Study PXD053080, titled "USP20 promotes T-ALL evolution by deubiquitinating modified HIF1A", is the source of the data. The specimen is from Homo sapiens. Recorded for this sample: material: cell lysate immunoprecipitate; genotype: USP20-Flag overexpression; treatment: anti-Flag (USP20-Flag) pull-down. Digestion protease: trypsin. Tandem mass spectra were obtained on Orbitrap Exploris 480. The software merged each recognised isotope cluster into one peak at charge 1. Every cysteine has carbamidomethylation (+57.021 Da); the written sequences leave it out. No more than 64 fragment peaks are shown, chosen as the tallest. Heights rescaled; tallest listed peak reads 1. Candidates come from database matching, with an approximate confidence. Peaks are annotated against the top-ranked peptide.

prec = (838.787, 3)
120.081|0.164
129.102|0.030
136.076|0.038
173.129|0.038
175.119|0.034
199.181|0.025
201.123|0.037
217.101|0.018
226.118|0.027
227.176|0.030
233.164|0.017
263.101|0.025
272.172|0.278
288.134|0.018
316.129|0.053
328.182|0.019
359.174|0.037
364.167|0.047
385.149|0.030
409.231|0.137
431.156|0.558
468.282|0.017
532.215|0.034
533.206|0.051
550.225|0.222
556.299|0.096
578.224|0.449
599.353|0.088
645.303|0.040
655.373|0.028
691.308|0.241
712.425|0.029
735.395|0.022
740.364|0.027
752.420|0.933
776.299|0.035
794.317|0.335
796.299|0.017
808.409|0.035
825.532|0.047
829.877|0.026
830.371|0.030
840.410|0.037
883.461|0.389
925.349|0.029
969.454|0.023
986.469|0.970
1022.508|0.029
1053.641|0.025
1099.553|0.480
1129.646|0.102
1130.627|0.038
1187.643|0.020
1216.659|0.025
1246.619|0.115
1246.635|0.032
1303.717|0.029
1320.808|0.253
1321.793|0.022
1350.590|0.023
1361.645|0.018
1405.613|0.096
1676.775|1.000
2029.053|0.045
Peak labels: y9 = 1129.646, y10 +S = 1216.659, y11 +S = 1303.717, y18 = 2029.053, b2 +SI = 201.123, y1-H2O = 129.102, b5-H2O = 468.282, a2 = 173.129
Sequences that fit: {"SIALTPQVCGALSSPQWITLLMK": "60%"}